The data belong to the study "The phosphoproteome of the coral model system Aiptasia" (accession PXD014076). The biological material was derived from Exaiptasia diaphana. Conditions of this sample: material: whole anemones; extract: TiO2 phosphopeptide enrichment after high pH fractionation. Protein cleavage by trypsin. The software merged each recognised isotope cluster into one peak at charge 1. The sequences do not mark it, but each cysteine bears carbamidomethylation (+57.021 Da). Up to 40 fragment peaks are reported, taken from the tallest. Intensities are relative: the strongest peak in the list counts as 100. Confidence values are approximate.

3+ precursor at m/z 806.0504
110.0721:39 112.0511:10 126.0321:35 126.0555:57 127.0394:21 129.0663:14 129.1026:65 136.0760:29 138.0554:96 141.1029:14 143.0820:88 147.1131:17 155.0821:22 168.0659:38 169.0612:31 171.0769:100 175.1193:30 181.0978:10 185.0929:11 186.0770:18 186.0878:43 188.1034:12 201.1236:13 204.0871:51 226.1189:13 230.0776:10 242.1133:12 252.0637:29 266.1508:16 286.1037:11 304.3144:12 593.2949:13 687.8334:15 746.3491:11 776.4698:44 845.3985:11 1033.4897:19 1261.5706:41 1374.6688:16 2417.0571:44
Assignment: GQDNNLESALLNNTSNERPSDK
How sure: fairly confident, 90%
Molecular formula: C96H158N32O41
Bonds covered: 6 of 21
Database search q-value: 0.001
Stretches of unproven order: G1-Q2, D3-L10, T14-S15, N16-D21
Fragment assignments:
147.1131 y1 +K
845.3985 y7
1033.4897 y9 +TS
1261.5706 y11 +NN
1374.6688 y12 +L
687.8334 y12++
186.0878 b2 +GQ
129.1026 y1-H2O
169.0612 b2-NH3